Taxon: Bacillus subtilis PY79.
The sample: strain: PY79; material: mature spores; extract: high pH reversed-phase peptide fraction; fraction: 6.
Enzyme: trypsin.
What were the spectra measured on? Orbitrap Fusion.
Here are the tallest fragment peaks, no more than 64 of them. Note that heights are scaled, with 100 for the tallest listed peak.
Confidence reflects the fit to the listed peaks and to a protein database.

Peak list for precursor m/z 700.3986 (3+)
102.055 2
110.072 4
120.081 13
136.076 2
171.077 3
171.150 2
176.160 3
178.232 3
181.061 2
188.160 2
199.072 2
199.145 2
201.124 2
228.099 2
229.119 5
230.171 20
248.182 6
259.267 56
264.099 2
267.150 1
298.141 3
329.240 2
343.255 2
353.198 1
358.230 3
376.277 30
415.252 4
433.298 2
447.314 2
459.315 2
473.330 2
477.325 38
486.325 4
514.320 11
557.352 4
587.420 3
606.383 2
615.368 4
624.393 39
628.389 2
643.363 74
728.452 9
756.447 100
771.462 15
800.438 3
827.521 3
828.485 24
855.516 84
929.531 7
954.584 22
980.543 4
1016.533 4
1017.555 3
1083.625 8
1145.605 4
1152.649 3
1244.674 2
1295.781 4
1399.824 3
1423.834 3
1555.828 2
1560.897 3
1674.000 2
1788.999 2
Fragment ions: y1 +K(tmt) (376.277) | y2 +T (477.325) | y3 +F (624.393) | y4 +F (771.462) | y5 +G (828.485) | y6 +T (929.531) | y8 +ES (1145.605) | y9 +V (1244.674) | b1 +(tmt)-Q (358.230) | b2 +G (415.252) | b3 +V (514.320) | b4 +E (643.363) | b5 +I (756.447) | b6 +V (855.516) | b7 +V (954.584) | b8 +E (1083.625) | y2-18 (459.315) | y3-18 (606.383) | b9-18 (1152.649) | a3 (486.325) | a4 (615.368) | a5 (728.452) | a6 (827.521) | internal-VV-28 (171.150) | internal-VV (199.145) | internal-VE-28 (201.124) | internal-VE (229.119) | immonium E (102.055) | immonium F (120.081) | tag ion (230.171)
Proposed peptide: (tmt)-QGVEIVVESTGFFTK(tmt)
P(correct): 0.99
Also possible: none
Intensity explained: 79%
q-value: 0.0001
Protein's organism: Bacillus subtilis
Measured neutral mass: 2098.174 Da